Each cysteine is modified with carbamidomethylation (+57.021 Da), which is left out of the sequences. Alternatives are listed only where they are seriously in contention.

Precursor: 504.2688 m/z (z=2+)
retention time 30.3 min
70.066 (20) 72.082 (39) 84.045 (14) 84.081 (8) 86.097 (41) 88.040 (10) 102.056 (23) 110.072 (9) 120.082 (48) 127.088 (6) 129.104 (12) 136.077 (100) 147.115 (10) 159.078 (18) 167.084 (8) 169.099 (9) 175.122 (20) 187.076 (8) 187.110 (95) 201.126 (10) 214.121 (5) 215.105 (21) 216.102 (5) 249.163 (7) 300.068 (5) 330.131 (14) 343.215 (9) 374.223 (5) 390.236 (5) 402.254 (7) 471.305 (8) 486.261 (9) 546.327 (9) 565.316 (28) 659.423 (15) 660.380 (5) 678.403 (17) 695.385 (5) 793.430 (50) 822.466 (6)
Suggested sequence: DVDLYQVR
Conf.: confident
Runners-up: none found
Mods: none
Theoretical neutral mass: 1006.5084 Da
Precursor error: +14.6 ppm
Intensity explained: 61%
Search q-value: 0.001
Protein match: 26S proteasome non-ATPase regulatory subunit 9 (PSMD9, O00233)
Protein's organism: Homo sapiens
Observed mass: 1006.523 Da
Specificity: one end was not made by the enzyme
Order not fixed by the main ion series: D1-V2, Q6-V7
What each peak is: 72.08 [Imm-V]; 84.05 [Imm-Q-NH3]; 86.10 [Imm-L/I]; 88.04 [a1]; 136.08 [Imm-Y]; 175.12 [y1]; 187.11 [a2]; 215.11 [b2]; 330.13 [b3]; 402.25 [y3]; 565.32 [y4]; 678.40 [y5]; 793.43 [y6]

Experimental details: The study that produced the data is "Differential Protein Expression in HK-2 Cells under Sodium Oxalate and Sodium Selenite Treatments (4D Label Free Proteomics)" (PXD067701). This sample is of Homo sapiens origin. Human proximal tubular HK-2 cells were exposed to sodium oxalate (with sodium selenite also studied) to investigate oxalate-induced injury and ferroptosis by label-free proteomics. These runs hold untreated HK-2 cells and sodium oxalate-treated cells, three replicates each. Sample details: strain: HK-2; material: cells; treatment: sodium oxalate. enzyme=trypsin. For these measurements the instrument was Q Exactive and fragmentation was done by HCD.